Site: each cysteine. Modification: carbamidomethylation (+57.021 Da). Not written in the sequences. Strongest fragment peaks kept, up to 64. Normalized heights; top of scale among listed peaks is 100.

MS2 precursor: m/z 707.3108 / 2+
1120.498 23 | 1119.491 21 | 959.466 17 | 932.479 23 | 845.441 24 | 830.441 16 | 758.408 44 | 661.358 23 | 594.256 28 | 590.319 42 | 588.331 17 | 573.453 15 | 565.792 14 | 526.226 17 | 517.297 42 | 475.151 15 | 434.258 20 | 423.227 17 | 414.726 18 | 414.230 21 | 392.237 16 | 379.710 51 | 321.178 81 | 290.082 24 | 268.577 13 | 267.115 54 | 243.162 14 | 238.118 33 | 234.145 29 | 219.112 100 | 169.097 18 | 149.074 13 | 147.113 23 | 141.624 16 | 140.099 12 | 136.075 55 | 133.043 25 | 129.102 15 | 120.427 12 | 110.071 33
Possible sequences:
#1 YMCENQAT(-18.01)ISSK (0.90)
Modified residues: dehydration on T8; Monoisotopic mass: 1412.6064 Da; Precursor mass error: +0.4 ppm; Bonds covered: 9 of 11; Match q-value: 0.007; Protein's organism: Mus musculus
Peaks accounted for: 129.102 is y1-H2O, 133.043 is C(cam) immonium, 136.075 is Y immonium, 147.113 is y1, 234.145 is y2, 267.115 is a2, 321.178 is y3, 434.258 is y4, 517.297 is y5, 588.331 is y6, 830.441 is y8, 959.466 is y9, 1119.491 is y10, 1120.498 is y10 isotope

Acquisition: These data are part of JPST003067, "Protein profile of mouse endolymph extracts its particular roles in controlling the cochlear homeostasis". The specimen is from Mus musculus. Sample conditions: strain: C57BL/6J. The peptides come from proteins digested with trypsin. The instrument in this experiment was Q Exactive.